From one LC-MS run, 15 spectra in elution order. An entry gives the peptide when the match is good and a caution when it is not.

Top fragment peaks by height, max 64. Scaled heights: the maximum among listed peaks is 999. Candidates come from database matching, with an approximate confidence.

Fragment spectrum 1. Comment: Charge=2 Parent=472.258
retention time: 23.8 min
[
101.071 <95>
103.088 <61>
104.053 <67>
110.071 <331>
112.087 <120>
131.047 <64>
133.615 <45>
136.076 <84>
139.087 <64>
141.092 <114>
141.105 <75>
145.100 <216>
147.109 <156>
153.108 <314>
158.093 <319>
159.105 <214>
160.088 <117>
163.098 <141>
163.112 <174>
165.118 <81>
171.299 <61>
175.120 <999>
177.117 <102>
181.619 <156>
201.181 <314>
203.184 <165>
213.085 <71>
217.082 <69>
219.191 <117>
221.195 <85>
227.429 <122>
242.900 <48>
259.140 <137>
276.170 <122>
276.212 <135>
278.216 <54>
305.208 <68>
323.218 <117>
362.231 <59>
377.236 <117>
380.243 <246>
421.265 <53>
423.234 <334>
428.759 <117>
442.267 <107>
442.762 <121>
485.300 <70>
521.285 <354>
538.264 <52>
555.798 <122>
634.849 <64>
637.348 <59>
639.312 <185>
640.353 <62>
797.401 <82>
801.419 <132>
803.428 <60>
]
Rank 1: none found

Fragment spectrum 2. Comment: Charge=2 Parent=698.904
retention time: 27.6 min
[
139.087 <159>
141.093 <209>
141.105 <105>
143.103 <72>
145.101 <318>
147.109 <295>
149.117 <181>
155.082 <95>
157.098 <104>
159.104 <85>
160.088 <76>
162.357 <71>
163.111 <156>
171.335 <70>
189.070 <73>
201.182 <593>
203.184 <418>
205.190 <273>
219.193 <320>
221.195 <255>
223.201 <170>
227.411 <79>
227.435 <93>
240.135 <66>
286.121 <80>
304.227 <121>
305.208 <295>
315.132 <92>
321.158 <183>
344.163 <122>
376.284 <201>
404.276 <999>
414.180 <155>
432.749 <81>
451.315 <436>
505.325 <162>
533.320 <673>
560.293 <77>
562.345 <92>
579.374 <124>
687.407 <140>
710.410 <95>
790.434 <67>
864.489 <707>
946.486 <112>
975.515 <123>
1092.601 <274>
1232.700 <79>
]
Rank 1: (itraq8)-VEPGMQK(itraq8) (0.70)
Peak annotations: y1 451.315, y2 579.374, y3 710.410, y5 864.489, y5 2+ 432.749, b1 404.276, b2 533.320, b4 687.407, b6 946.486, y2-NH3 562.345, y6-H2O 975.515, a1 376.284, a2 505.325, internal-PG 155.082, internal-PGM 286.121, internal-PGMQ 414.180, tag ion 305.208

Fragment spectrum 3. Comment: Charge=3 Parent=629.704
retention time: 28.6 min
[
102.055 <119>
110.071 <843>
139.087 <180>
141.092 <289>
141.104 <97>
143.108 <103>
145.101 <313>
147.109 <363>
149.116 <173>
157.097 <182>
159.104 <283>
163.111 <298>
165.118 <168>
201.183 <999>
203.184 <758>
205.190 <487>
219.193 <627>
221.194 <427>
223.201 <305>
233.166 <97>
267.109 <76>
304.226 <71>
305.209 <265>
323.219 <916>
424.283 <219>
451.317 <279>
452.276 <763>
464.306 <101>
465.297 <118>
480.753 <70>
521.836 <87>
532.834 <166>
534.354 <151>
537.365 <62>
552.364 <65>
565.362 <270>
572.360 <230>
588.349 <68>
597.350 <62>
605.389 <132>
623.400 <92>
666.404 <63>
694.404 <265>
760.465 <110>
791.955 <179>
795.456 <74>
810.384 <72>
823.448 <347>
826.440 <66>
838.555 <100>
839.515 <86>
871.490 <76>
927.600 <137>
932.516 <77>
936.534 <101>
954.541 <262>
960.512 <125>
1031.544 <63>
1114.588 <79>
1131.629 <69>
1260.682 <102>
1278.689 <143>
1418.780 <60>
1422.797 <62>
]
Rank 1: (itraq8)-FLEGLSEAIATK(itraq8) (0.75)
Peak annotations: y1 451.317, y2 552.364, y3 623.400, y9 2+ 597.350, b1 452.276, b2 565.362, b3 694.404, y2-H2O 534.354, y3-H2O 605.389, y9-H2O 2+ 588.349, b11-H2O 1418.780, a1 424.283, a2 537.365, a3 666.404, Imm-E 102.055, tag ion 305.209

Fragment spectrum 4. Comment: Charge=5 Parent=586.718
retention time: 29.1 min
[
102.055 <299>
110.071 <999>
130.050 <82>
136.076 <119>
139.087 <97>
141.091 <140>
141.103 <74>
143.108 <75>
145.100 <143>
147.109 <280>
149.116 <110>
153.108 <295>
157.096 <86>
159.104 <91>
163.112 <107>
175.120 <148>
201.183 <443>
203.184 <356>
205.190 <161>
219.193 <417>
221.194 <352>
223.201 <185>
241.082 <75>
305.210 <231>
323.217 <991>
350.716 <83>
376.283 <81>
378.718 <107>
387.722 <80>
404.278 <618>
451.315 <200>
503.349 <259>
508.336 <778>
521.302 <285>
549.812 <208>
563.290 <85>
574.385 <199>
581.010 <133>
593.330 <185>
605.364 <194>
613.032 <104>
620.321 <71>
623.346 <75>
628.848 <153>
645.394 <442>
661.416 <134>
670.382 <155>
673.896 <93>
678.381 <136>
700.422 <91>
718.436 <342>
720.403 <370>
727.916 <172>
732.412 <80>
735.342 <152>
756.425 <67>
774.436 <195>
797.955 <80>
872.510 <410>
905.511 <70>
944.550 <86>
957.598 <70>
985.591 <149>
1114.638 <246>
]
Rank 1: unassigned
Some peaks fit a peptide that may have been co-isolated: (itraq8)-VVASGPGLEHGK(itraq8), 3+, precursor 587.01. Ions: y1 451.315, b2 503.349, y2 508.336, b3 574.385, y3 645.394, b4 661.416, b5 718.436, y4 774.436, b7 872.510, y6 944.550, b8 985.591, b9 1114.638

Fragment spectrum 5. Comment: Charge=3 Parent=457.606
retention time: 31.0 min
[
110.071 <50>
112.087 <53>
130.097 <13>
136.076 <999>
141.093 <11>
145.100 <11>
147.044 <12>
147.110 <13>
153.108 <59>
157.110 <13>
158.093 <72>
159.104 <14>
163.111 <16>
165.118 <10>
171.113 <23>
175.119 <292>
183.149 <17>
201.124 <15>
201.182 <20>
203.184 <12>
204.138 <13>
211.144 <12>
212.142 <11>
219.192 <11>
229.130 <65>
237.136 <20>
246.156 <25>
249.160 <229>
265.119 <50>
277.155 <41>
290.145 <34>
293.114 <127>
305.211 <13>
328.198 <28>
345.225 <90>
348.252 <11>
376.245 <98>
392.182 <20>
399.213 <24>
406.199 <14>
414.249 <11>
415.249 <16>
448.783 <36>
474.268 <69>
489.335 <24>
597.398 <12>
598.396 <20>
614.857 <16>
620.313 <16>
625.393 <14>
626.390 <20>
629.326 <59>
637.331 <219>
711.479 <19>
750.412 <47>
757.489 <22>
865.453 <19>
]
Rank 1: (itraq8)-ALPRPLEDR (0.80)
Peak annotations: y1 175.119, y2 290.145, y5 629.326, b1 376.245, b2 489.335, y1-H2O 157.110, y1-NH3 158.093, y7-NH3 865.453, a1 348.252, Imm-R-NH3 112.087, tag ion 305.211

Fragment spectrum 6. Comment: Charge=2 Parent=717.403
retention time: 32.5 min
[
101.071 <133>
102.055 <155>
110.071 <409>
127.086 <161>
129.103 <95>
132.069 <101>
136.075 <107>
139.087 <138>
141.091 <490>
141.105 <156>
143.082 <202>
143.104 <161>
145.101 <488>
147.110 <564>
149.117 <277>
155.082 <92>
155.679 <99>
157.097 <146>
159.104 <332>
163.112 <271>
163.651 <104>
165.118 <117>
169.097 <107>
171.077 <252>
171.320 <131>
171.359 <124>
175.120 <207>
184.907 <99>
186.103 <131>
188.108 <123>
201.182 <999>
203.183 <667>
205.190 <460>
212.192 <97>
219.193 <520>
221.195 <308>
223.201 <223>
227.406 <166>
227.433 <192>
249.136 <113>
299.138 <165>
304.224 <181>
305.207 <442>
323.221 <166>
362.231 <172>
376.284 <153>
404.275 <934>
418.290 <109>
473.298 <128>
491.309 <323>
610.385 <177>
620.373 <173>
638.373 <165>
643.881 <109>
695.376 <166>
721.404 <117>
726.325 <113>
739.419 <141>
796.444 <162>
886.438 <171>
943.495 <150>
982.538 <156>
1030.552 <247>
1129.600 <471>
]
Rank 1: (itraq8)-VSFTK(itraq8)DE (0.65)
Peak annotations: y3 695.376, y4 796.444, y5 943.495, y6 1030.552, b1 404.275, b2 491.309, b3 638.373, b4 739.419, b6 2+ 643.881, b2-H2O 473.298, b3-H2O 620.373, b4-H2O 721.404, a1 376.284, a3 610.385, Imm-E 102.055, tag ion 305.207

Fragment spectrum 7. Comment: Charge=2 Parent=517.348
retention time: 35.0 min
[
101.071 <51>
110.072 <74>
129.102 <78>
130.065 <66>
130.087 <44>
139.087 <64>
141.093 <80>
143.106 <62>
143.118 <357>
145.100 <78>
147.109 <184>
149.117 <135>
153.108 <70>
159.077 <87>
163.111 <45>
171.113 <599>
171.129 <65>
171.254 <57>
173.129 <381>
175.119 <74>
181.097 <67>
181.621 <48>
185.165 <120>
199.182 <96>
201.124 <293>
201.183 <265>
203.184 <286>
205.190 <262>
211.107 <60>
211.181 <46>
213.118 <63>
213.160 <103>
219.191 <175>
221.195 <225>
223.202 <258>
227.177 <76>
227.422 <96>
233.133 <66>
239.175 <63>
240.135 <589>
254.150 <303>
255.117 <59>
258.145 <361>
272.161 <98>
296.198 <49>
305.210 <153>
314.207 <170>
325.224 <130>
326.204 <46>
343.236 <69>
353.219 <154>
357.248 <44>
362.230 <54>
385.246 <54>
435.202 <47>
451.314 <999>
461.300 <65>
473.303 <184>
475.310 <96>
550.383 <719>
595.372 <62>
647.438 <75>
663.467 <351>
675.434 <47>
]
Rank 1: none found

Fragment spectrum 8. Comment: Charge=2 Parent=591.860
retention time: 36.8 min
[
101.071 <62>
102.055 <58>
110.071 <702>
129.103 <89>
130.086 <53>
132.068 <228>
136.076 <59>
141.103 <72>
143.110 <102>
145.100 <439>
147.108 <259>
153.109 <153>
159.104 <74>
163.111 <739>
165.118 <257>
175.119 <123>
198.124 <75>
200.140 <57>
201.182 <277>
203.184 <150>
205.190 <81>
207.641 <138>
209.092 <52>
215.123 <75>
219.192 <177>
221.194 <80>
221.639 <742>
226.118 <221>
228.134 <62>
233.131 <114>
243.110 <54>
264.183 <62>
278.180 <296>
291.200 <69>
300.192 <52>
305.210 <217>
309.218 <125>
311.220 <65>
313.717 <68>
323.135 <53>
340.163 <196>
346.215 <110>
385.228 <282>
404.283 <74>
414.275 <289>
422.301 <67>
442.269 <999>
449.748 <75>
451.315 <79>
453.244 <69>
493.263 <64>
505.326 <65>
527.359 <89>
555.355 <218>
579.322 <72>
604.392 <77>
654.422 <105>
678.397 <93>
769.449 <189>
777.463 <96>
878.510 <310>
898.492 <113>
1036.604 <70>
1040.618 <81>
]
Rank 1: (itraq8)-TVVFVGTR (0.55)
Peak annotations: y1 175.119, y5 579.322, y6 678.397, y7 777.463, b2 505.326, b3 604.392, tag ion 305.210

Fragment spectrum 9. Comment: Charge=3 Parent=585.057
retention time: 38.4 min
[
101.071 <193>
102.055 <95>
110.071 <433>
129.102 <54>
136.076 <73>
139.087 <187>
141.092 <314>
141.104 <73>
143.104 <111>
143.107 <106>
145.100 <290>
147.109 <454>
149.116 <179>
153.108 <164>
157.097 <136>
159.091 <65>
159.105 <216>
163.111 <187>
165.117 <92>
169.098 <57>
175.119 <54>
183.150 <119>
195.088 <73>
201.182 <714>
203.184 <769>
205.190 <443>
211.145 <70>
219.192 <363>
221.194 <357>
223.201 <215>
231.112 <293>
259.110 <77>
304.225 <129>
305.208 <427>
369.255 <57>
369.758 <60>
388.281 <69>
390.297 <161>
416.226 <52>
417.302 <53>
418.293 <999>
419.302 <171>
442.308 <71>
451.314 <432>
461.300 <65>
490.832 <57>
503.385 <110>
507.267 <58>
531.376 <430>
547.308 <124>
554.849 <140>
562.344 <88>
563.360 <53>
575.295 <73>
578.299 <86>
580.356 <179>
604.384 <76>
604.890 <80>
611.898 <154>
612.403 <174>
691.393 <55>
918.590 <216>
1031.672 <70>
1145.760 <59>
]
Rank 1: (itraq8)-LLPLK(itraq8)EK(itraq8) (0.60)
Peak annotations: y1 451.314, y2 580.356, y5 2+ 611.898, b1 418.293, b2 531.376, y2-H2O 562.344, a1 390.297, a2 503.385, Imm-E 102.055, tag ion 305.208, y5 2+ M+1 612.403

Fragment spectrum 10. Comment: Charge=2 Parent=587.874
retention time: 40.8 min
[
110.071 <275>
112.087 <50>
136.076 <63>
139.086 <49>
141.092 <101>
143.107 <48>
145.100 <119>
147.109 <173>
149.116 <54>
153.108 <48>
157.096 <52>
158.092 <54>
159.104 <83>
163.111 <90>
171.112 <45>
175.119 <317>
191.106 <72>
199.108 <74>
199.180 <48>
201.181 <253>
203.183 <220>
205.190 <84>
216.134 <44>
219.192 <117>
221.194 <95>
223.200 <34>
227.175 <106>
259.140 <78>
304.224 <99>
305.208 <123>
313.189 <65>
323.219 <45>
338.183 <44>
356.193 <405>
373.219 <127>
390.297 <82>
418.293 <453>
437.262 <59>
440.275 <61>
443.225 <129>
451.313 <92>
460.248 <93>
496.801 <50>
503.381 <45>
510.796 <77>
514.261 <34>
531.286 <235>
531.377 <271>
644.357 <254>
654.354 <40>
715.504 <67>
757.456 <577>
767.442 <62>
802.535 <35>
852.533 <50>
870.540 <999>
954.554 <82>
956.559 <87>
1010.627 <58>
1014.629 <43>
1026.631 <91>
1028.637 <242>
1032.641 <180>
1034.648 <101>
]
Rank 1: (itraq8)-LLIASPTR (0.80)
Peak annotations: y1 175.119, y3 373.219, y4 460.248, y5 531.286, y7 757.456, b1 418.293, b2 531.377, b4 715.504, b5 802.535, y1-NH3 158.092, y2-NH3 259.140, y3-NH3 356.193, y4-NH3 443.225, y5-NH3 514.261, a1 390.297, a2 503.381, Imm-R-NH3 112.087

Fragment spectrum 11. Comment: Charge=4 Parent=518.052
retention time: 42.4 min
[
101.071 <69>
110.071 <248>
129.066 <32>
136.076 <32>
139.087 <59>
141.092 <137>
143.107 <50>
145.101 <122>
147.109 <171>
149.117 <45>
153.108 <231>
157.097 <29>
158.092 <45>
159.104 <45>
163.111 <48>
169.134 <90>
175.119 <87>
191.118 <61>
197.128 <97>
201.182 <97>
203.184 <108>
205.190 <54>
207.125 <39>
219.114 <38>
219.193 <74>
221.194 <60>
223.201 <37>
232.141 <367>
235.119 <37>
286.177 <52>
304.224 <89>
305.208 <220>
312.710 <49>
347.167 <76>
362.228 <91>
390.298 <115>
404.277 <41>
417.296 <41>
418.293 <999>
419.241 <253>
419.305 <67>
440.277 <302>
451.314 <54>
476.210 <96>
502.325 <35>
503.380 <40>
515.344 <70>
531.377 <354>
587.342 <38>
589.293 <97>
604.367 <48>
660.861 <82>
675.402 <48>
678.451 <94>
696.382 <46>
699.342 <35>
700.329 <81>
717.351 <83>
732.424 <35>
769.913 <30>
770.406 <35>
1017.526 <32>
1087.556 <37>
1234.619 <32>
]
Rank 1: unidentified

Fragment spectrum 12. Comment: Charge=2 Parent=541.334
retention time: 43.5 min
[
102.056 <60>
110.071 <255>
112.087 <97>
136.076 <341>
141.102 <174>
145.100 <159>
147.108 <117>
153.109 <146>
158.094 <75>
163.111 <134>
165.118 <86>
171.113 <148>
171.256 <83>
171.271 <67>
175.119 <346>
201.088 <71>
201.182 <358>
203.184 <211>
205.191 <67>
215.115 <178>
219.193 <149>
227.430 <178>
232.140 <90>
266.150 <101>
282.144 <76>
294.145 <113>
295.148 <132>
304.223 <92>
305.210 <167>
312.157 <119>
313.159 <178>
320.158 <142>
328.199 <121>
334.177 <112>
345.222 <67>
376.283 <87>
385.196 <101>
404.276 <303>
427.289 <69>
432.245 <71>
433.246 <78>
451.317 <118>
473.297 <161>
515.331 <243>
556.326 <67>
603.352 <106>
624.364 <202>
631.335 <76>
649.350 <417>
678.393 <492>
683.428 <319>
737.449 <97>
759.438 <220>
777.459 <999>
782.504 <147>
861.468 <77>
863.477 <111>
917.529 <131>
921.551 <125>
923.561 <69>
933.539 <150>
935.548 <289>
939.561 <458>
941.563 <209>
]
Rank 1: (itraq8)-VYGLIGR (0.85)
Elemental formula: C43[13C]7H84N13[15N]O12; Theoretical neutral mass: 1080.6598 Da
Peak annotations: y1 175.119, y2 232.140, y3 345.222, y5 515.331, y6 678.393, b1 404.276, b3 624.364, b4 737.449, y1-NH3 158.094, y2-NH3 215.115, y3-NH3 328.199, a1 376.283, internal-YGL 334.177, Imm-R-NH3 112.087, Imm-Y 136.076, tag ion 305.210

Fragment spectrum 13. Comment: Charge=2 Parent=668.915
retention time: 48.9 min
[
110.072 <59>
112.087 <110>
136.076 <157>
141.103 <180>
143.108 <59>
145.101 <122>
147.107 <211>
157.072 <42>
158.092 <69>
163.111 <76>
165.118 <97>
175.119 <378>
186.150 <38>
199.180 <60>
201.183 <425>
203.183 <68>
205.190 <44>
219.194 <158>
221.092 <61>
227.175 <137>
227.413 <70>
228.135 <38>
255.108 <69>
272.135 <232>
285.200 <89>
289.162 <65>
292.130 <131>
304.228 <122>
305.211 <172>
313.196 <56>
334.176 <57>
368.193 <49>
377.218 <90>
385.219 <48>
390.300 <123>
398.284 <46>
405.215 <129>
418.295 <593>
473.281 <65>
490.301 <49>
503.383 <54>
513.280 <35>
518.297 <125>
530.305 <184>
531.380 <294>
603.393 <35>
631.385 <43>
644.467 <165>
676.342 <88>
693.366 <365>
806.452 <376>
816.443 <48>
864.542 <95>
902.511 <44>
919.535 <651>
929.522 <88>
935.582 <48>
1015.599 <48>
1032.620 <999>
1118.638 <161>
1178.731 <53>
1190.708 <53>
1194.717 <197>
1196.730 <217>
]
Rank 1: (itraq8)-LLIHPGAGVR (0.40)
Peak annotations: y1 175.119, y7 693.366, y8 806.452, y9 919.535, b1 418.295, b2 531.380, b3 644.467, b6 935.582, y1-NH3 158.092, y3-H2O 313.196, y4-NH3 385.219, y7-NH3 676.342, y9-NH3 902.511, a1 390.300, a2 503.383, Imm-H 110.072, Imm-R-NH3 112.087, tag ion 305.211

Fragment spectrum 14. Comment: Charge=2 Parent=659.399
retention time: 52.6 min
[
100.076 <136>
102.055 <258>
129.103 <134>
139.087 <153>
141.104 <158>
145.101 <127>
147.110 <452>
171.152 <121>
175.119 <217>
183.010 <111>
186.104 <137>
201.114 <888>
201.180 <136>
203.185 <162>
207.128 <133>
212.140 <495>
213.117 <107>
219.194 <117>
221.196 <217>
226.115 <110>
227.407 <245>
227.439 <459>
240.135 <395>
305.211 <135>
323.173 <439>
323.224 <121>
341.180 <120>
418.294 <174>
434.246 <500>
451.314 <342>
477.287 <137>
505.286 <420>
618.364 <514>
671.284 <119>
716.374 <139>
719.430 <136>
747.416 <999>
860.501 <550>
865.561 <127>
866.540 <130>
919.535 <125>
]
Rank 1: none found

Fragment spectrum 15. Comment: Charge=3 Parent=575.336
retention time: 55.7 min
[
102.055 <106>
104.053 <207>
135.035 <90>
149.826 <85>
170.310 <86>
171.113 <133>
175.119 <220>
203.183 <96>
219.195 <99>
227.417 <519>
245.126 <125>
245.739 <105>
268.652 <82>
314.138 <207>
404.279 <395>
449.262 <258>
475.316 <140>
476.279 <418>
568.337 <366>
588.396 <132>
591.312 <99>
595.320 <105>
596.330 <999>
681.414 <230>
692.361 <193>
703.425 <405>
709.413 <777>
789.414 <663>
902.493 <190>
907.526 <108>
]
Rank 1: (itraq8)-SGFLILPTDLTSR (0.99)
Elemental formula: C71[13C]7H130N19[15N]O23; Theoretical neutral mass: 1722.9823 Da
Peak annotations: y1 175.119, y4 476.279, y5 591.312, y6 692.361, y7 789.414, y8 902.493, b2 449.262, b3 596.330, b4 709.413, y2-NH3 245.126, a3 568.337

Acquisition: Sample origin: Capra hircus. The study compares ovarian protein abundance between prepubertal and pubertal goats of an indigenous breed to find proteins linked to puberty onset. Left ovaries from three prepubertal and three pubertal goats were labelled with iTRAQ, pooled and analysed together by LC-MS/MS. Recorded for this sample: strain: Anhui white goat; material: ovary; itraq mix: prepubertal and pubertal ovaries. Digestion: trypsin. Instrument = Q Exactive HF.